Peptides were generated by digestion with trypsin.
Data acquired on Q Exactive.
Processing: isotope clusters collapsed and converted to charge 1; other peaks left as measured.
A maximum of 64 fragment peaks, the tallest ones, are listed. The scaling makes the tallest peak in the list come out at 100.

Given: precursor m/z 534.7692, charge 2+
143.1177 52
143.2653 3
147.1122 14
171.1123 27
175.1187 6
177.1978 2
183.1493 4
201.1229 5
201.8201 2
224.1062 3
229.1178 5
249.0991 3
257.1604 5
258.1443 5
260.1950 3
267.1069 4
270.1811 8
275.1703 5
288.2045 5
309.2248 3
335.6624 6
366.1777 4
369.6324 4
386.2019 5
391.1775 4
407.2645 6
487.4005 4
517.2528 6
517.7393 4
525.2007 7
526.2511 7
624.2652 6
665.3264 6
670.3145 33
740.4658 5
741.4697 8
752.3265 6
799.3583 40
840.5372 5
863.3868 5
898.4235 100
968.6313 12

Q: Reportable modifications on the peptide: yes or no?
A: No modifications to list.

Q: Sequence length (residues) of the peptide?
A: 9 residues long.

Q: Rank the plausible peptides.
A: GIVEHEEQK 99%

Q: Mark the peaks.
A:
147.11 → y1
275.17 → y2
670.31 → y5
335.66 → y5 2+
799.36 → y6
898.42 → y7
171.11 → b2
270.18 → b3
665.33 → b6
257.16 → y2-H2O
258.14 → y2-NH3
386.20 → y3-H2O
391.18 → y6-H2O 2+
143.12 → a2
526.25 → parent-NH3 2+
201.12 → VE-CO internal
229.12 → VE internal
249.10 → EH-H2O internal
267.11 → EH internal
366.18 → VEH internal

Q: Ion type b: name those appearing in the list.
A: b2, b3 and b6.